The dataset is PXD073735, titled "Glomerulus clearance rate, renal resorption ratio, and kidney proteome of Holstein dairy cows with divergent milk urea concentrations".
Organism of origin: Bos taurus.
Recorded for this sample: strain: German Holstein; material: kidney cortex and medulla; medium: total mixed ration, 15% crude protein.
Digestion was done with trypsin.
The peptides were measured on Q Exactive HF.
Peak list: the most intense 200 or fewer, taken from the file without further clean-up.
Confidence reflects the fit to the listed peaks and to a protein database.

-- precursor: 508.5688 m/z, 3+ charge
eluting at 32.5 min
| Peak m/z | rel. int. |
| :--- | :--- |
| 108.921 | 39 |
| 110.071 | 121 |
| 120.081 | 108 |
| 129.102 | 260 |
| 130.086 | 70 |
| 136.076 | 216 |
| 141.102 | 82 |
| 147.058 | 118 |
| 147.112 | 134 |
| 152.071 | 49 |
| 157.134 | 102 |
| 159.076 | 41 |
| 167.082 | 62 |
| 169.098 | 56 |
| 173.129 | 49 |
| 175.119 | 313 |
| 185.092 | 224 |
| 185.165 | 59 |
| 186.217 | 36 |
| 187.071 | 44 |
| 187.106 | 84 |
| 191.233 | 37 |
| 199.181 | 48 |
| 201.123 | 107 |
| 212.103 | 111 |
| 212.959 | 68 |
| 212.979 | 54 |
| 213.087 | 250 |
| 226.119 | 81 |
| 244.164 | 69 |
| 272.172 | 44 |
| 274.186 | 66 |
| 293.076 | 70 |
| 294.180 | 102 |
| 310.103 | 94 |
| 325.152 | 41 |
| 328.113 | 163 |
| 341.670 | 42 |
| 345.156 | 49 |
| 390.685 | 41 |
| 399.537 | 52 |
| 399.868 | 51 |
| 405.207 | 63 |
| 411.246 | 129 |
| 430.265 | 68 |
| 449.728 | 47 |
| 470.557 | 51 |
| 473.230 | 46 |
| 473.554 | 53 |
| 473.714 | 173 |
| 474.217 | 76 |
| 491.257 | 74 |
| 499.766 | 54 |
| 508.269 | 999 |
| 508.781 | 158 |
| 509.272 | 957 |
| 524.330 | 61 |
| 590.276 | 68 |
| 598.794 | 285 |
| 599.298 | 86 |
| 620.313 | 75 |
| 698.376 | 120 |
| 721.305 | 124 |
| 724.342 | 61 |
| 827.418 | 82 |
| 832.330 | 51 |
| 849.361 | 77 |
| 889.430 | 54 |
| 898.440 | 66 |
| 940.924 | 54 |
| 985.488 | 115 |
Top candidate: DPDPNSAEC(+71.04)LHVR 99%
Formula: C62H98N20O23S; Calculated mass: 1522.6834 Da; Mass error: +0.7 ppm; Protein: Complement factor I (CFI, A0A3Q1MIF4); Protein positions: 209-221; Order not fixed by the main ion series: D1-P2, P4-N5
Fragment ions:
y1: 175.119
y2: 274.186
y3: 411.246
y4: 524.330
y5: 698.376
y6: 827.418
y7++: 449.728
y8: 985.488
y10++: 598.794
b2: 213.087
b3: 328.113
y6-H2O++: 405.207
y10-NH3++: 590.276
b3-H2O: 310.103
a2: 185.092
Imm-H: 110.071
y10++ iso1: 599.298